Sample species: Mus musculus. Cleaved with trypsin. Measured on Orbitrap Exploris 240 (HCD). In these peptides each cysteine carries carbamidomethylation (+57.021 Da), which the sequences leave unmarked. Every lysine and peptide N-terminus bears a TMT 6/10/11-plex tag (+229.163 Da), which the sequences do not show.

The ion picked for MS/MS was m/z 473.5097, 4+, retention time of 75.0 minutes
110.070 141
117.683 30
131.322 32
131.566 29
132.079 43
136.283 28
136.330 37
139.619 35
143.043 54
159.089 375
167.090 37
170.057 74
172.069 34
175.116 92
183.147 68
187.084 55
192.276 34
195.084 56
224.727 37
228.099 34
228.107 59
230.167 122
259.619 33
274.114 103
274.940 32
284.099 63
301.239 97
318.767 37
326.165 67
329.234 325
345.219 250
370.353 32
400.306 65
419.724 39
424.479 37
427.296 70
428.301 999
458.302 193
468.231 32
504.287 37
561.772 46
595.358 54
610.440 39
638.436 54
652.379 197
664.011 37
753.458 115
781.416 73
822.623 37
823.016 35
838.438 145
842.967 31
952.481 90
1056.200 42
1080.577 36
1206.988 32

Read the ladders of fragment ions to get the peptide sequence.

The precursor at m/z 473.5097, charge 4+, has a neutral mass of 1890.010 Da.

y series (read from the C-terminus; start 19.018, water plus a proton):
y1 175.116: +156.098 = R
y3 345.219: +170.103 = a gap (could be A + V, or G + L/I, in either order)
y4 458.302: +113.083 = L/I
y5 595.358: +137.056 = H
y6 652.379: +57.021 = G
y7 781.416: +129.037 = E
y8 838.438: +57.022 = G
y9 952.481: +114.043 = N
From the last y ion to the whole peptide (MH+): 938.54 = a gap, left open

Here is the b series, read from the N-terminus and starting from a proton (1.007):
b1 329.234: +328.227 = V with the terminal +229.16
b2 428.301: +99.067 = V
b4 638.436: +210.135 = a gap (could be L/I + P, in either order)
b5 753.458: +115.022 = D

Joining the ladders at b 753.458 and y 952.481: 186.09 = W

Reading, N- to C-terminus: VV[210.135]DWNGEGHL[170.103]R (unresolved stretches are given as masses). Read L as L or I.

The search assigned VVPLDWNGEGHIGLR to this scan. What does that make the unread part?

Gap 210.135 -> PL (210.137)
Gap 170.103 -> GL (170.106)
Total: 1890.031 Da calculated, 1890.010 Da from the precursor.

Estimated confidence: 0.99
Peaks accounted for:
ion	m/z
immonium H	110.070
immonium W	159.089
int(GH-28)	167.090
int(NG)	172.069
y1	175.116
int(GH)	195.084
intact tag	230.167
a1	301.239
int(PLD)	326.165
b1	329.234
y3	345.219
a2	400.306
y8^2+	419.724
b2	428.301
y4	458.302
y9-17^2+	468.231
y5	595.358
a4	610.440
b4	638.436
y6	652.379
b5	753.458
y7	781.416
y8	838.438
y9	952.481